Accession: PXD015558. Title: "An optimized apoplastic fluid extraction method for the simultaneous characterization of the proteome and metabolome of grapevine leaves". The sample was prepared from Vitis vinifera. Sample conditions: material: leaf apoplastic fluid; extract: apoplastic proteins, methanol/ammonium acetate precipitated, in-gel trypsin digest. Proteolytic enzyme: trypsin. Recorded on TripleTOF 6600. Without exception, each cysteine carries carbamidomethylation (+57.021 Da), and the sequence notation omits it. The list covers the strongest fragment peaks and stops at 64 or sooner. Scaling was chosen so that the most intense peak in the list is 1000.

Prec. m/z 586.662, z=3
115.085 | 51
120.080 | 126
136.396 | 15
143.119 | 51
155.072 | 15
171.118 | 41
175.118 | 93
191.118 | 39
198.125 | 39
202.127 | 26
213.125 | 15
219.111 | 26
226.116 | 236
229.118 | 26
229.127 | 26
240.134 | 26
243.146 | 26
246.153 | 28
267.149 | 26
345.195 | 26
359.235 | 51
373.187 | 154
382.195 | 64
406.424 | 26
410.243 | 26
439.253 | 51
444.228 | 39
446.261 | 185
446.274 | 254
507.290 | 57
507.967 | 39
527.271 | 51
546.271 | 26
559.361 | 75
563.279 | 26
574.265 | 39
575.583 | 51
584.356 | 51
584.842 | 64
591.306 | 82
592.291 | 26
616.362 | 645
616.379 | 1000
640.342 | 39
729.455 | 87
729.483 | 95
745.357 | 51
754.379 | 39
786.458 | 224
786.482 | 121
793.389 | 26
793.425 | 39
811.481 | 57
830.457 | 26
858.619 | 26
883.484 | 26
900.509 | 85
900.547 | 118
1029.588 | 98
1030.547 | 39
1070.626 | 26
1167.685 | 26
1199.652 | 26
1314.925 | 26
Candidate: FAPQFPGLNGLGLSIAR, 50% / FAPQFPGLNGLGLSLAR, 50%
Labelled peaks (first sequence): 120.080 -> F immonium, 175.118 -> y1, 191.118 -> a2, 198.125 -> PQ-CO internal, 219.111 -> b2, 226.116 -> PQ internal, 229.127 -> y2-NH3, 246.153 -> y2, 359.235 -> y3, 373.187 -> PQF internal, 444.228 -> b4, 446.274 -> y4, 507.290 -> y10(2+), 559.361 -> y5, 574.265 -> b5-NH3, 584.356 -> y12(2+), 591.306 -> b5, 616.379 -> y6, 640.342 -> PQFPGL internal, 729.455 -> y7, 745.357 -> b7, 786.482 -> y8, 883.484 -> y9-NH3, 900.509 -> y9, 1070.626 -> y11, 1167.685 -> y12, 1199.652 -> b12